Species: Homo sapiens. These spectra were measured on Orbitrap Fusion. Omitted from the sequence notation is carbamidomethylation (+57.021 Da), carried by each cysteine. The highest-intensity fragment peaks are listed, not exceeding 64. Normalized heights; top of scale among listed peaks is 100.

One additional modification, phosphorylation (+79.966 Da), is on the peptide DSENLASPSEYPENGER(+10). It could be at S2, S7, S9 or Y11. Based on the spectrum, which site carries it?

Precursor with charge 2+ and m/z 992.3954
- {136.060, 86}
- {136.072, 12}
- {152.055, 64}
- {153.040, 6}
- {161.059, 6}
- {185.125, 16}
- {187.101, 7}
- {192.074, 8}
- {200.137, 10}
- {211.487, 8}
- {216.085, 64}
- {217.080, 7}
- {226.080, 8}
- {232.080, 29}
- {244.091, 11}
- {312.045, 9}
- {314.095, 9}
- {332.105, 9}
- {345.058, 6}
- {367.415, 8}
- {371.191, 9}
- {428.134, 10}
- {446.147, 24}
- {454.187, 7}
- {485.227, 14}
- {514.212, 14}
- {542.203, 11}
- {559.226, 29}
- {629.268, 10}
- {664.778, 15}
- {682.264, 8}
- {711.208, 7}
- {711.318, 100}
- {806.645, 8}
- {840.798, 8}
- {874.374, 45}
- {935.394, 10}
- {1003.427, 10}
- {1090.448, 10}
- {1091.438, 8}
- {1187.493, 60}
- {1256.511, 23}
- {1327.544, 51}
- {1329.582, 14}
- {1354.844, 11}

The modified residue is S7: DSENLAS(ph)PSEYPENGER(+10). It is S7, and not S9, that fits y9 at 1090.448 and y10 at 1187.493. Ion(s) y7 at 874.374, y8 at 1003.427 and y10 at 1187.493: match for S7, no match for Y11. Compatible with b3 at 332.105, b4 at 446.147 and b5 at 559.226: S7. Not compatible: S2.

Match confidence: very high, 99%
Ions assigned: 185.125 = y1; 371.191 = y3; 485.227 = y4; 711.318 = y6; 874.374 = y7; 1003.427 = y8; 1090.448 = y9; 1187.493 = y10; 332.105 = b3; 446.147 = b4; 559.226 = b5; 1256.511 = y11-H3PO4; 1327.544 = y12-H3PO4; 314.095 = b3-H2O; 428.134 = b4-H2O; 542.203 = b5-NH3; 217.080 = internal-SE; 226.080 = internal-EN-H2O; 244.091 = internal-EN; 136.072 = Imm-Y; 1091.438 = y9 13C